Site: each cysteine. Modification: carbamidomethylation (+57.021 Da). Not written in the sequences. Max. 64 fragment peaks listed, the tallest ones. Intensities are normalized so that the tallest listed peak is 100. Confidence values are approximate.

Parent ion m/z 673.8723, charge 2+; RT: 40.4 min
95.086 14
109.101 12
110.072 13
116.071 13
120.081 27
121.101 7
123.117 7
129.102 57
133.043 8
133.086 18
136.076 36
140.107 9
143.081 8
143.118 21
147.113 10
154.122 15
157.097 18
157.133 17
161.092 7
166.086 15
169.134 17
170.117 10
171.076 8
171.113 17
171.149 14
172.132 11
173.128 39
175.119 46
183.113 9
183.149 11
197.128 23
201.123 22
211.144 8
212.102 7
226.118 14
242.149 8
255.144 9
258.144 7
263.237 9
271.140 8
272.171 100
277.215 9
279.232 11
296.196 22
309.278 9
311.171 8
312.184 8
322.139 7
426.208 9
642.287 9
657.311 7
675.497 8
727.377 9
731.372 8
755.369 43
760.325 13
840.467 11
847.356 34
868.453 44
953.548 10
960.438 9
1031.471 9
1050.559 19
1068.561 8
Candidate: RGPDESLLISLF
Reliability: high, 99%
Mods: none | Formula: C61H99N15O19 | Monoisotopic mass: 1345.7242 Da | Protein: CMRF35-like molecule 9 (CD300LG, Q6UXG3) | Position in protein: 112-123 | Protein's organism: Homo sapiens | Neutral mass: 1345.730 Da | Order not shown by the fragments: R1-D4, E5-S6, I9-S10
Peak annotations:
y1 +F: 166.086
b4: 426.208
b6 +ES: 642.287
b7 +L: 755.369
b8 +L: 868.453
b10 +IS: 1068.561
b10-H2O: 1050.559
a7: 727.377
imm(F): 120.081

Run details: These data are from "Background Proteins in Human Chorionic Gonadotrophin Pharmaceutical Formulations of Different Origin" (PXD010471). The sample was prepared from Homo sapiens. Protease used: trypsin. Fragmentation was carried out by HCD, with Q Exactive as the instrument.